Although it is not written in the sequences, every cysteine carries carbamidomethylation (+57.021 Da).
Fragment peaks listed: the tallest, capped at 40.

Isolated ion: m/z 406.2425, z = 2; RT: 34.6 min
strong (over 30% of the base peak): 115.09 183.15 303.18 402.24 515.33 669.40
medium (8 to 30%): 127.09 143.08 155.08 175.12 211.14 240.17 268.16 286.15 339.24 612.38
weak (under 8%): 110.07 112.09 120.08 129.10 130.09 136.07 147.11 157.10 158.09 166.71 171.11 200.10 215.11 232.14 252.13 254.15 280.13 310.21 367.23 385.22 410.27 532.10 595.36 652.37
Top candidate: (+43.01)-VGPLVAGR [very strong, 99%]
Calculated monoisotopic mass: 810.4712 Da | Explained intensity: 92% | Bond coverage: 7 of 7 | Protein match: Platelet glycoprotein Ib alpha chain (GP1BA, P07359) | Observed mass: 810.470 Da
What each peak is:
175.12  y1
232.14  y2
303.18  y3
402.24  y4
515.33  y5
612.38  y6
669.40  y7
143.08  b1
200.10  b2
158.09  y1-NH3
215.11  y2-NH3
286.15  y3-NH3
385.22  y4-NH3
595.36  y6-NH3
652.37  y7-NH3
115.09  a1
127.09  GP-CO internal
155.08  GP internal
171.11  VA internal
183.15  PL-CO internal
211.14  PL internal
268.16  GPL internal
310.21  PLV internal
367.23  GPLV internal
112.09  immonium R-NH3

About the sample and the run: Species sampled: Homo sapiens. The sample: clinical group: histologically normal; time: adult; material: platelets; extract: basic reversed-phase peptide fractionation; method: basic reversed-phase fractionation, LTQ Orbitrap Velos; fraction: 09. The enzyme used for digestion was trypsin. Fragmentation by HCD.